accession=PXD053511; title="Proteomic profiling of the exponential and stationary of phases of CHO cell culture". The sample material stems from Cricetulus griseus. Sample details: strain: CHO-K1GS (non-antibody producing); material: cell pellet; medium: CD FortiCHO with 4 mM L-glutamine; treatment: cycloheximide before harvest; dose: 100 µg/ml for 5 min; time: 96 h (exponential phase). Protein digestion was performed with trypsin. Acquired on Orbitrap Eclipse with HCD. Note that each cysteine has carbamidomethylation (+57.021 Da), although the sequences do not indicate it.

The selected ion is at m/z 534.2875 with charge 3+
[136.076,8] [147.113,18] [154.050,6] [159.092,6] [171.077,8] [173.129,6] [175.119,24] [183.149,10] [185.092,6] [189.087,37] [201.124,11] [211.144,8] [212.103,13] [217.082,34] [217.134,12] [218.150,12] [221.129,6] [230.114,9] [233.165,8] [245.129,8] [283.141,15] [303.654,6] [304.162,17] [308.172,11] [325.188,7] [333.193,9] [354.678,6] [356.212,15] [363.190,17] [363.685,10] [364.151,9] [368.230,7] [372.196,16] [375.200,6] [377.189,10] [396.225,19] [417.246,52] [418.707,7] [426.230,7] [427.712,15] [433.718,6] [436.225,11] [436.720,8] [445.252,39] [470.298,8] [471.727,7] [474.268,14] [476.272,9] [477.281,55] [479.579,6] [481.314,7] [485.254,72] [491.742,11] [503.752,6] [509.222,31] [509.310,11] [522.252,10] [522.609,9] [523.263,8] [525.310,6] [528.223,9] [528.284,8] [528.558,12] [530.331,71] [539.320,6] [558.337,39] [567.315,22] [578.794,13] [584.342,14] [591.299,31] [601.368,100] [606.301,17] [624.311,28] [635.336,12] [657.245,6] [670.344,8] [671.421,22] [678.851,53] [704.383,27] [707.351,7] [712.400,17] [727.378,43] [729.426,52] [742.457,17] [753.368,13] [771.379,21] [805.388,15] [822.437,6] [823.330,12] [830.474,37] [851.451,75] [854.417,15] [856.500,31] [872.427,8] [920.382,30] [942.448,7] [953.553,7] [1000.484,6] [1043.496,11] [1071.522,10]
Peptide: GLHSQTFTQALLER [secure, 99%]
Molecular formula: C70H113N21O22; Bonds covered: 10 of 13; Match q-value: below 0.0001; Order not fixed by the main ion series: G1-H3, S4-Q5
What each peak is:
y5	601.368
y4	530.331
y6	729.426
y3	417.246
y7	830.474
b6	624.311
y1	175.119
b7	771.379
y2	304.162
b6-18	606.301
y6-17	712.400
b8-18	854.417
b8-18^2+	427.712
y6-18^2+	356.212
y5-17	584.342
b7-18	753.368
b3	308.172
b9-18^2+	491.742
b10	1071.522
b8^2+	436.720
b8	872.427
p-18^3+	528.284
b5	523.263
b6-18^2+	303.654
b9	1000.484